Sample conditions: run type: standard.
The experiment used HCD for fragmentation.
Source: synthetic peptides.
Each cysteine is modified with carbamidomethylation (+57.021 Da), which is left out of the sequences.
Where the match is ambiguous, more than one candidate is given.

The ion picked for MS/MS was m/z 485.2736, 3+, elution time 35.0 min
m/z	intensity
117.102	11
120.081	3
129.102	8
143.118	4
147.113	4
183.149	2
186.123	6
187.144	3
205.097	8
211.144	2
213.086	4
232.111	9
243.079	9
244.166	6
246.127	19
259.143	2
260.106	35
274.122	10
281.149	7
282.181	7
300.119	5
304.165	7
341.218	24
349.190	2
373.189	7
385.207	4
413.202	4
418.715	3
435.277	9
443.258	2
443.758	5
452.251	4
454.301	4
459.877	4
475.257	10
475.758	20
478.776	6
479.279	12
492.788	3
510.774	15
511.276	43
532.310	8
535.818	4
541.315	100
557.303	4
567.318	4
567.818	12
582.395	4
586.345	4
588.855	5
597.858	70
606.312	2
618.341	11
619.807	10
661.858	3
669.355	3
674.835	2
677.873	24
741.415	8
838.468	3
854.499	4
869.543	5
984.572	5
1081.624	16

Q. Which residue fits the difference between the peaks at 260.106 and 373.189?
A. Observed difference: 113.083. Matching residue: leucine or isoleucine (L/I). Residue mass: 113.084.

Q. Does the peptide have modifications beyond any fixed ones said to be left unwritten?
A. No, none to report.

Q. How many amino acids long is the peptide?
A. Number of residues: 13.

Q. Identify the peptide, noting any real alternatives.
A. VCLPDSSIKLPPK (near certain)

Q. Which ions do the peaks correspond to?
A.
y1-H2O	129.102
y1	147.113
internal LP-CO	183.149
internal LP	211.144
internal PD	213.086
a2	232.111
y2	244.166
internal CL-CO	246.127
b2	260.106
internal CL	274.122
internal PDS	300.119
y3	341.218
b3	373.189
internal LPDS	413.202
y8²⁺	435.277
y12³⁺	452.251
y4	454.301
y9²⁺	492.788
y10-H2O²⁺	532.310
y10²⁺	541.315
b10²⁺	557.303
y5	582.395
y11-H2O²⁺	588.855
y11²⁺	597.858
y12-NH3²⁺	669.355
y12²⁺	677.873
y8	869.543
y9	984.572
y10	1081.624